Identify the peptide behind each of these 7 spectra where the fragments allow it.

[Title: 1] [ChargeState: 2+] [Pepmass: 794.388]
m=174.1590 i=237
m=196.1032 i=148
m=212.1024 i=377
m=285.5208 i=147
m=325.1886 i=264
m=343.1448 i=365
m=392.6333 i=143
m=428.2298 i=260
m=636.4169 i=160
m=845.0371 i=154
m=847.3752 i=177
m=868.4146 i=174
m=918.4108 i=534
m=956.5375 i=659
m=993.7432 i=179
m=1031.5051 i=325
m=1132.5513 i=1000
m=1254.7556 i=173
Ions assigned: 212.1024 [int PN], 325.1886 [int PNI], 343.1448 [b3], 847.3752 [y8], 918.4108 [y9], 1031.5051 [y10], 1132.5513 [y11]
Call: MPNITLAES[+27.9949]PSGTNK (confidence 0.15) / MPNITLAESPS[+27.9949]GTNK (confidence 0.15) / MPNITLAESPSGT[+27.9949]NK (confidence 0.05)
Too few site-determining ions to place the modification firmly.

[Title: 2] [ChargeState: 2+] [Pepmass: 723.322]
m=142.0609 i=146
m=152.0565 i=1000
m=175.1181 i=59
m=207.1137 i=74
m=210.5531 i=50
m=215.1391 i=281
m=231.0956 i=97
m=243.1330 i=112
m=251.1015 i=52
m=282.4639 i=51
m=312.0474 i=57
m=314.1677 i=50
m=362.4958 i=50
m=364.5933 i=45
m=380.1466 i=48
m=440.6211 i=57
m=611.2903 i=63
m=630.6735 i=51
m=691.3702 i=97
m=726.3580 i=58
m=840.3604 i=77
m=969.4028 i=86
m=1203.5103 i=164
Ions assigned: 175.1181 [y1], 215.1391 [a2], 243.1330 [b2], 314.1677 [b3], 611.2903 [y4], 840.3604 [y6], 969.4028 [y7], 1203.5103 [y9]
Call: LEAYENN[+0.9840]YIC[+57.0215]R (confidence 0.65) / LEAYEN[+0.9840]NYIC[+57.0215]R (confidence 0.35)
Too few site-determining ions to place the modification firmly.

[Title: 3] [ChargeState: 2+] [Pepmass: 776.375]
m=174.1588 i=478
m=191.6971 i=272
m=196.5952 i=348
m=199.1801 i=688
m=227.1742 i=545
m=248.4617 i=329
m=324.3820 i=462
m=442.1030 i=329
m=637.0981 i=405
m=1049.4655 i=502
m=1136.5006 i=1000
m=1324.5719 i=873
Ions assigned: 199.1801 [a2], 227.1742 [b2], 1049.4655 [y9], 1136.5006 [y10], 1324.5719 [y12]
Call: LLGMSGEIDTETER as its M+1 isotope (confidence 0.60)

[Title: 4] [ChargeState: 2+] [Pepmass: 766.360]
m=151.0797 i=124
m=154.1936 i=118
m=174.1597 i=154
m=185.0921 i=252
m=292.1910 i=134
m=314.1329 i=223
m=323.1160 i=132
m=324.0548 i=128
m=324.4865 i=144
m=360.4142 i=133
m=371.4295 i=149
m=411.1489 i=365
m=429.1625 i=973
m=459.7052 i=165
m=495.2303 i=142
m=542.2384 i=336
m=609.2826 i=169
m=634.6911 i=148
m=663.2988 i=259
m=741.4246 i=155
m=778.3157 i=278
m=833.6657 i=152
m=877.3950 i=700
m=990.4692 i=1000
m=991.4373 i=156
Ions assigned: 185.0921 [a2], 314.1329 [b3], 411.1489 [b4-H2O], 429.1625 [b4], 542.2384 [b5], 663.2988 [y6], 778.3157 [y7], 877.3950 [y8], 990.4692 [y9]
Call: DPTDIIVDSGEENK (confidence 0.90)
Formula: C63H102N16O28 | Bonds covered: 6 of 13 | Residues the ladder does not order: D1-T3, S9-K14

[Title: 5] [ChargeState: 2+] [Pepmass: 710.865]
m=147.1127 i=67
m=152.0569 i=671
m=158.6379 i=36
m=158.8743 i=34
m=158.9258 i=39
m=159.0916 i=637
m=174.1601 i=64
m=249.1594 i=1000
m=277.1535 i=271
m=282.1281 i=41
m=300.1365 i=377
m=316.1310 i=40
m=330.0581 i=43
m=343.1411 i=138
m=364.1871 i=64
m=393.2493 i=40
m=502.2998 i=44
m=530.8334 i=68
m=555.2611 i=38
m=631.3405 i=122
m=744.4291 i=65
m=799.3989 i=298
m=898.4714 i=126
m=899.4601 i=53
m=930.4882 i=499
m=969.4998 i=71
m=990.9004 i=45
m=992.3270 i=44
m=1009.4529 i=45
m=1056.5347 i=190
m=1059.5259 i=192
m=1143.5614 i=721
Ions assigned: 147.1127 [y1], 249.1594 [a2], 277.1535 [b2], 364.1871 [b3], 393.2493 [y3], 799.3989 [y6], 898.4714 [y7], 969.4998 [y8], 1009.4529 [b9-H2O], 1056.5347 [y9], 1143.5614 [y10]
Call: LYSSAVYQDFVK as its M+1 isotope (confidence 0.99)
Formula: C67H98N14O20 | Bonds covered: 7 of 11 | Residues the ladder does not order: L1-Y2, Y7-D9, F10-V11

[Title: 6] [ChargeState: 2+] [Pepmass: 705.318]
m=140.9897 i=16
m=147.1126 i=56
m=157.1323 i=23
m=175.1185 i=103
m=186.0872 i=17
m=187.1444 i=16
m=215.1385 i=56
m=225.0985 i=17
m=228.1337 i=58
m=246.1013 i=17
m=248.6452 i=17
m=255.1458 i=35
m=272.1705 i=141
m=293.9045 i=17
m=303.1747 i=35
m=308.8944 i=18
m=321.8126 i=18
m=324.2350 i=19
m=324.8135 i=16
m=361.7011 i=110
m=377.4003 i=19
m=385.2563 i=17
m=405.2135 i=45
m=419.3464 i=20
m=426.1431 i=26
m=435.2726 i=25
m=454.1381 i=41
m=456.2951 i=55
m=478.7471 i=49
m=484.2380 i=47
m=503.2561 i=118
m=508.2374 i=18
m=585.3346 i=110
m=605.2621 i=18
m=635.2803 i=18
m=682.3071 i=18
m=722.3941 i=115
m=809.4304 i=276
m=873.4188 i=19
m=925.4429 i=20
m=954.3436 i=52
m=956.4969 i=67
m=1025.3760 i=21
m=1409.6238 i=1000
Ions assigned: 175.1185 [y1], 225.0985 [int SH], 255.1458 [y2-NH3], 272.1705 [y2], 361.7011 [y6++], 385.2563 [y3], 405.2135 [y7++], 426.1431 [a3], 454.1381 [b3], 456.2951 [y4], 478.7471 [y8++], 585.3346 [y5], 722.3941 [y6], 809.4304 [y7], 954.3436 [b7], 956.4969 [y8], 1025.3760 [b8], 1409.6238 [precursor]
Call: C[+39.9949]FYFSHEALPR (confidence 0.70)

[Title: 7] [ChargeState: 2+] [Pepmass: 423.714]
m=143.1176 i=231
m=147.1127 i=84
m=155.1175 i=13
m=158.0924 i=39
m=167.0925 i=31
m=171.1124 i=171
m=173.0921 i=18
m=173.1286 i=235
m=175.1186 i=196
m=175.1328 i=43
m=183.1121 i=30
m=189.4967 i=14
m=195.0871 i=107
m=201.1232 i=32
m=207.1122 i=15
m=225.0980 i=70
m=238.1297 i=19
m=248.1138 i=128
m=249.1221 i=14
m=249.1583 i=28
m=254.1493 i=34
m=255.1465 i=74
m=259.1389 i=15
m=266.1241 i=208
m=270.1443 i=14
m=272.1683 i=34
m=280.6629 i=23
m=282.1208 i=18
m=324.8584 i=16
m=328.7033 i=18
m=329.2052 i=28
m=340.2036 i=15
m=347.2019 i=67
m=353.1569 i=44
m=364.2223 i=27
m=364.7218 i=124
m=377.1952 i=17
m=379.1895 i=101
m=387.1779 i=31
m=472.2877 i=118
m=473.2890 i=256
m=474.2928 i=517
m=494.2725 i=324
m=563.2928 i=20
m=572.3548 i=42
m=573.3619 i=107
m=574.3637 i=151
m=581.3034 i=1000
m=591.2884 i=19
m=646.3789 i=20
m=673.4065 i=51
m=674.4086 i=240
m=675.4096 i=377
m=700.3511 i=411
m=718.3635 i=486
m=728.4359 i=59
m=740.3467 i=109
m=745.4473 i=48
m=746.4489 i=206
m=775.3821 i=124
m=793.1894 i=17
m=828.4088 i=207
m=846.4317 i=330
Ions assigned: 158.0924 [y1-NH3], 167.0925 [int GH-CO], 173.0921 [int AT], 175.1186 [y1], 195.0871 [int GH], 225.0980 [int HS], 238.1297 [a3], 248.1138 [b3-H2O], 259.1389 [y2-NH3], 266.1241 [b3], 282.1208 [int GHS], 347.2019 [y3], 353.1569 [b4], 379.1895 [y7-H2O++], 494.2725 [y4], 563.2928 [y5-H2O], 581.3034 [y5], 700.3511 [y6-H2O], 718.3635 [y6], 775.3821 [y7]
Call: AGHSFATR (confidence 0.99)
Formula: C36H55N13O11 | Bonds covered: 6 of 7 | Specificity: one end was not made by the enzyme | Residues the ladder does not order: A6-T7

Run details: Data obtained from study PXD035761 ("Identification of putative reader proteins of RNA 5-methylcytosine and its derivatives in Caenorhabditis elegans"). Origin (species): Caenorhabditis elegans. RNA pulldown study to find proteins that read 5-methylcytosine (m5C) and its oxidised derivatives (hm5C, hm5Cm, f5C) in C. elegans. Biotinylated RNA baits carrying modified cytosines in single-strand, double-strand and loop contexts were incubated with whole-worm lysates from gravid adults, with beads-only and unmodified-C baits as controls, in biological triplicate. The peptides come from proteins digested with trypsin. Source instrument: Q Exactive. Where isotope peaks gave a fragment's charge, it was converted to its singly charged m/z.